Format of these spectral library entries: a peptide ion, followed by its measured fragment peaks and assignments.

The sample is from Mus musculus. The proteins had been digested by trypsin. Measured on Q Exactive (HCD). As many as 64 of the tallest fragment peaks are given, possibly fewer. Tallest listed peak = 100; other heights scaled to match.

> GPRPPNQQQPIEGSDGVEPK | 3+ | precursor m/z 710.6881
• m=175.118 h=14
• m=183.148 h=41 internal PI-CO
• m=204.086 h=17
• m=204.543 h=83
• m=204.555 h=53
• m=211.143 h=14 internal PI
• m=212.102 h=13 internal PN
• m=239.113 h=11
• m=240.097 h=22
• m=244.165 h=53 y2
• m=256.129 h=10
• m=257.123 h=12 internal QQ
• m=287.658 h=9
• m=302.875 h=19
• m=311.181 h=46 b3
• m=340.185 h=11 internal PIE
• m=355.196 h=26 y3-H2O
• m=365.685 h=20 b7-NH3 2+
• m=374.198 h=22 b7 2+
• m=421.201 h=10
• m=421.700 h=12
• m=428.140 h=10
• m=429.714 h=20 b8-NH3 2+
• m=438.228 h=37 b8 2+
• m=488.259 h=12 b5-NH3
• m=493.746 h=15 b9-NH3 2+
• m=502.256 h=56 b9 2+
• m=529.297 h=41 y5
• m=550.784 h=14 b10 2+
• m=564.282 h=11 y11 2+
• m=602.304 h=15 b6-NH3
• m=619.332 h=46 b6
• m=653.244 h=17
• m=667.529 h=12
• m=672.742 h=15
• m=674.261 h=10
• m=684.333 h=26
• m=689.551 h=14
• m=689.751 h=10
• m=692.948 h=17
• m=693.148 h=26
• m=693.353 h=25
• m=693.551 h=22
• m=694.955 h=13
• m=698.557 h=16
• m=698.757 h=21
• m=698.958 h=16
• m=702.362 h=15
• m=719.390 h=16 a7
• m=727.364 h=10
• m=731.358 h=13 y7
• m=747.387 h=47 b7
• m=788.377 h=50 y8
• m=847.447 h=15 a8
• m=875.448 h=47 b8
• m=884.403 h=26
• m=899.408 h=14 y9-H2O
• m=917.419 h=72 y9
• m=924.344 h=16
• m=975.513 h=33 a9
• m=1003.505 h=58 b9
• m=1030.503 h=18 y10
• m=1127.555 h=100 y11
• m=1238.591 h=11 y12-NH3
Confidence: confident, 99%